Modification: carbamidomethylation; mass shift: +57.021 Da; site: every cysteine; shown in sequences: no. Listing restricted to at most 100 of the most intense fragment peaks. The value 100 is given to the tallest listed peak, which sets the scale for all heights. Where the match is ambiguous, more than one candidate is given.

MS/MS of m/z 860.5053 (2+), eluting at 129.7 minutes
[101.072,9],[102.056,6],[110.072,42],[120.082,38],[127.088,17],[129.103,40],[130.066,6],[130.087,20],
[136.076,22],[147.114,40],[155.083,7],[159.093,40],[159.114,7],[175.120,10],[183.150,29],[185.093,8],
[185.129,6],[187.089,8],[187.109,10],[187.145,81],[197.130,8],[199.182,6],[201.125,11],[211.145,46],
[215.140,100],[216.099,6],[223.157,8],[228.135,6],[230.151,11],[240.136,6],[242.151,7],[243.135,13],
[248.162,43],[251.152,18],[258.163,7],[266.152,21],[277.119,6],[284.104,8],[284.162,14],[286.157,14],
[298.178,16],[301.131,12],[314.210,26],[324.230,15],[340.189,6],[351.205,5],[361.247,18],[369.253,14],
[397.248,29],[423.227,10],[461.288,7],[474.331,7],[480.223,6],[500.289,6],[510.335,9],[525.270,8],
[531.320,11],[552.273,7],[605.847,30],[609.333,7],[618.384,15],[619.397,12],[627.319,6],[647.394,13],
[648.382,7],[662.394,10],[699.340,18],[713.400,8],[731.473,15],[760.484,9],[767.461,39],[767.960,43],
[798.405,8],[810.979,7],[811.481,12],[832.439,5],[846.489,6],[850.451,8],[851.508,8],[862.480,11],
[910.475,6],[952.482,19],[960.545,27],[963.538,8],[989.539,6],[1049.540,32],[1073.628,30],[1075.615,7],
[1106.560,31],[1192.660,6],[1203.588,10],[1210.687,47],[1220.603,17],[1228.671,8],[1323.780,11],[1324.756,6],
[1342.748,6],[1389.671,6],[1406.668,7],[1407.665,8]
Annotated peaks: Imm-H 110.072 | y1-18 129.103 | y1-17 130.087 | y1 147.114 | a2 159.114 | b2 187.109 | y2-18 230.151 | y2 248.162 | b3-18 266.152 | b3 284.162 | internal-SPL 298.178 | internal-SLL 314.210 | internal-PLI 324.230 | y3 361.247 | a4 369.253 | b4 397.248 | internal-PLIH 461.288 | y4 474.331 | internal-HLND 480.223 | b5 510.335 | y11(2+) 605.847 | y6 618.384 | a6 619.397 | b6 647.394 | y12(2+) 662.394 | y7 731.473 | b7 760.484 | y14(2+) 767.461 | y14(2+) 13C 767.960 | y15(2+) 810.979 | y15(2+) 13C 811.481 | p-18(2+) 851.508 | y9 960.545 | b9 989.539 | y10 1073.628 | y11 1210.687 | b12-18 1228.671 | y12 1323.780 | b13-17 1342.748
Sequence: VSPLIHLNDIGSLLTK
Probability: 99%
Modifications: none; Intensity explained: 46%; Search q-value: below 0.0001; Residues whose order the peaks leave open: N8-D9, G11-S12

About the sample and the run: The biological material was derived from Candida albicans. Experimental condition: material: isolated mitochondria; extract: FASP trypsin digest. The enzyme used for digestion was trypsin. MS instrument: LTQ Orbitrap Elite | fragmentation: HCD.